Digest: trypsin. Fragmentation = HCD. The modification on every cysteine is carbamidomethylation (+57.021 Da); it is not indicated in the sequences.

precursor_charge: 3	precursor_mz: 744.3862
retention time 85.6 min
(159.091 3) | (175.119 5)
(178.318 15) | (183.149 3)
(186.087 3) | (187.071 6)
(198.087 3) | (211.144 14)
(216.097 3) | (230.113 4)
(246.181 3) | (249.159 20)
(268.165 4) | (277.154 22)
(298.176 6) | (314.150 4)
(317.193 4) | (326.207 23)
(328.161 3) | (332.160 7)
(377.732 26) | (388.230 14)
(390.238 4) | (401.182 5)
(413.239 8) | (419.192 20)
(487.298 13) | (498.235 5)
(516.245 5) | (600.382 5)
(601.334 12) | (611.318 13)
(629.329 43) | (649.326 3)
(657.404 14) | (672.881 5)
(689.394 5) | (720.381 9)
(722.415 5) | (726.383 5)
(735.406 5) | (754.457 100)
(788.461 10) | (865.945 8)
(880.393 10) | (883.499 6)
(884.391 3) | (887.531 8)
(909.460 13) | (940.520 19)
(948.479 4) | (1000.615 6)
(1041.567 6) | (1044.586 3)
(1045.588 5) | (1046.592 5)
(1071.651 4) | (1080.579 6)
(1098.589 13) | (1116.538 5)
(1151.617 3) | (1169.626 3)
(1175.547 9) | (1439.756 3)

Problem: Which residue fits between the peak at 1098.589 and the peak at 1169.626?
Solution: Between the peaks lies a gap of 71.037, matching alanine (A), for which the residue mass is 71.037.

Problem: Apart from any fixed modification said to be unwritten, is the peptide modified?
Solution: No modifications to list.

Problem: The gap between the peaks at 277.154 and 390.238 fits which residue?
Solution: gap=113.084; residue=leucine or isoleucine (L/I); residue mass=113.084

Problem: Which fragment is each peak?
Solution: {"754.457": "y8", "377.732": "y8 2+", "277.154": "b2", "249.159": "a2", "940.520": "y10", "657.404": "y7", "388.230": "y4", "487.298": "y5", "1098.589": "y12", "1080.579": "y12-H2O", "1041.567": "y11", "187.071": "GE internal", "883.499": "y9", "600.382": "y6", "1116.538": "b11-NH3", "175.119": "y1", "390.238": "b3", "230.113": "AGT internal", "268.165": "PGL internal", "948.479": "b9", "317.193": "y3", "1151.617": "y13-H2O", "186.087": "NA internal", "198.087": "TN-H2O internal", "1169.626": "y13", "216.097": "TN internal"}

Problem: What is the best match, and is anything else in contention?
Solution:
* YLLTNTGNANAGTGEPGLVAAAR, 0.99

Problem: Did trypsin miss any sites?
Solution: There are none.